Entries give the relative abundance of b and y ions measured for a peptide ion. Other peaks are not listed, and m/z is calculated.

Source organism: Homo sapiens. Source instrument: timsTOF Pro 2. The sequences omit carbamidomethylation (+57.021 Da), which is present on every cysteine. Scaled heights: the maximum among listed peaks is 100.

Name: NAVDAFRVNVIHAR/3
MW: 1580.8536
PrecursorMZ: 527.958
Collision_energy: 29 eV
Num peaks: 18
285.1557 25 b3
383.2150 79 y3
404.7430 65 y7++
437.2325 22 b8++
482.7936 38 y8++
496.2990 15 y4
556.3278 69 y9++
591.8464 63 y10++
595.3674 16 y5
600.3302 32 b11++
618.2882 8 b6
649.3598 100 y11++
698.8940 97 y12++
704.3782 27 b13++
709.4104 14 y6
734.4126 39 y13++
808.4788 31 y7
964.5799 15 y8

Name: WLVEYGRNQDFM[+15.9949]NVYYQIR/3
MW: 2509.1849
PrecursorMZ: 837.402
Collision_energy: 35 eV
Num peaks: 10
300.1707 58 b2
399.2391 38 b3
691.3450 25 b5
991.9625 6 y15++
1047.9725 29 b16++
1056.4838 100 y16++
1106.0181 35 y17++
1112.0018 47 b17++
1146.5691 47 b9
1162.5601 6 y18++

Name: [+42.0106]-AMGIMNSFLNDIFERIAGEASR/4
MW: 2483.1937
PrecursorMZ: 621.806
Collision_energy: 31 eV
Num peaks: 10
333.1881 57 y3
430.2408 14 y8++
494.7621 10 y9++
519.2521 42 y5
568.2964 100 y10++
590.2892 11 y6
624.8384 46 y11++
682.3519 67 y12++
703.3734 49 y7
739.3734 79 y13++

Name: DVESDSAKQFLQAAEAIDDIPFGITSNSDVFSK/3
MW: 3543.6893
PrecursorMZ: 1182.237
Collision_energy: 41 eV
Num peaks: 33
234.1448 36 y2
381.2133 68 y3
480.2816 78 y4
595.3086 17 y5
682.3406 16 y6
699.8486 79 y13++
756.3907 16 y14++
796.3835 36 y7
810.3810 32 b15++
845.8996 62 b16++
883.4156 83 y8
902.4416 16 b17++
960.4269 62 b9
963.4782 38 y18++
984.4633 35 y9
1017.4686 87 b19++
1074.0106 100 b20++
1097.5474 22 y10
1099.0366 40 y21++
1107.4952 84 b10
1154.5688 62 y11
1196.0712 33 b22++
1219.6079 36 y23++
1220.5793 16 b11
1281.1239 38 b24++
1331.6478 16 b25++
1348.6379 17 b12
1398.6899 36 y13
1419.6750 54 b13
1490.7122 19 b14
1582.7489 40 b30++
1656.2832 48 b31++
1665.8042 17 y31++

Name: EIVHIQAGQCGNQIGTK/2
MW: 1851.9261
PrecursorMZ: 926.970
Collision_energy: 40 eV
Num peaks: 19
243.1339 38 b2
305.1819 100 y3
342.2024 91 b3
479.2613 47 b4
546.3246 44 y5
592.3453 28 b5
660.3675 33 y6
717.3890 52 y7
720.4039 33 b6
791.4410 30 b7
877.4196 49 y8
976.5211 14 b9
1062.4996 12 y10
1133.5367 59 y11
1136.5518 12 b10
1261.5953 27 y12
1374.6794 30 y13
1435.6747 12 b13
1548.7588 12 b14

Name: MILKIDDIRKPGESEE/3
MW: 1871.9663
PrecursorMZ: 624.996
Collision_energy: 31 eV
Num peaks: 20
245.1318 61 b2
358.2159 24 b3
486.3109 37 b4
522.7697 59 y9++
580.2831 21 y10++
599.3949 10 b5
637.7966 23 y11++
647.2519 43 y6
694.3386 43 y12++
758.3861 100 y13++
775.3469 9 y7
814.9282 49 y14++
829.4488 26 b7
863.4638 54 b15++
871.4702 26 y15++
931.4479 22 y8
1044.5320 23 y9
1159.5590 62 y10
1274.5859 19 y11
1387.6699 20 y12

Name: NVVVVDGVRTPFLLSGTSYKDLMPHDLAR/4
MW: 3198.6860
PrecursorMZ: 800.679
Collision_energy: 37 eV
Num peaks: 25
214.1186 100 b2
306.1666 52 y5++
313.1870 95 b3
354.6930 70 y6++
359.2401 41 y3
412.2554 70 b4
474.2671 13 y4
511.3239 93 b5
598.3162 78 y10++
626.3508 29 b6
679.8479 13 y11++
708.3787 52 y6
839.4193 31 y7
845.9145 92 y15++
902.4565 52 y16++
952.5033 29 y8
958.9986 74 y17++
1067.5303 37 y9
1081.0592 53 y19++
1131.5830 28 y20++
1209.6335 13 y21++
1358.6885 27 y11
1396.7947 59 b13
1445.7206 16 y12
1546.7682 47 y13